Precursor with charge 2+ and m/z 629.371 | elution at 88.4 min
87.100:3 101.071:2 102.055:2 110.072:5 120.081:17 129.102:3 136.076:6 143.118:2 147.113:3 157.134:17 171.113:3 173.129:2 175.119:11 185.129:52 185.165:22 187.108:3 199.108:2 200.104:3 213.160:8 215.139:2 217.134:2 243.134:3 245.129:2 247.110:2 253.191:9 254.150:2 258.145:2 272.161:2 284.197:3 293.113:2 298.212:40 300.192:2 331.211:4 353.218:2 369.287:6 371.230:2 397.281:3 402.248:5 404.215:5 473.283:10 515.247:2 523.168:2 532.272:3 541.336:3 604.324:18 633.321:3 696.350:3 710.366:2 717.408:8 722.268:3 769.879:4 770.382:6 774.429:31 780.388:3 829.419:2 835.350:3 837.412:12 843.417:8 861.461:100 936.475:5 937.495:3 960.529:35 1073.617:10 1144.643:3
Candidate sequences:
- LALVSGLMAAGVR - 99%
Molecular formula: C55H100N16O15S; Bond coverage: 11 of 12; Measured neutral mass: 1256.727 Da; Residues whose order the peaks leave open: G11-V12
Interpreted peaks:
m/z 175.12: y1
m/z 331.21: y3
m/z 402.25: y4
m/z 473.28: y5
m/z 604.32: y6
m/z 717.41: y7
m/z 774.43: y8
m/z 861.46: y9
m/z 960.53: y10
m/z 1073.62: y11
m/z 1144.64: y12
m/z 185.13: b2
m/z 298.21: b3
m/z 397.28: b4
m/z 541.34: b6
m/z 157.13: a2
m/z 369.29: a4
m/z 143.12: internal-GL-CO
m/z 171.11: internal-GL
m/z 185.17: internal-LV-CO
m/z 187.11: internal-VS
m/z 200.10: internal-AAG
m/z 213.16: internal-LV
m/z 258.15: internal-SGL
m/z 284.20: internal-ALV
m/z 300.19: internal-LVS
m/z 371.23: internal-ALVS

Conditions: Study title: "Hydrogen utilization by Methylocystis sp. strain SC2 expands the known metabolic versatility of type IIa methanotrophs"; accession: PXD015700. The analysed material came from Methylocystis hydrogenophila. The sample: strain: SC2; material: cells. Proteolysis was carried out with trypsin. MS/MS acquired on Q Exactive.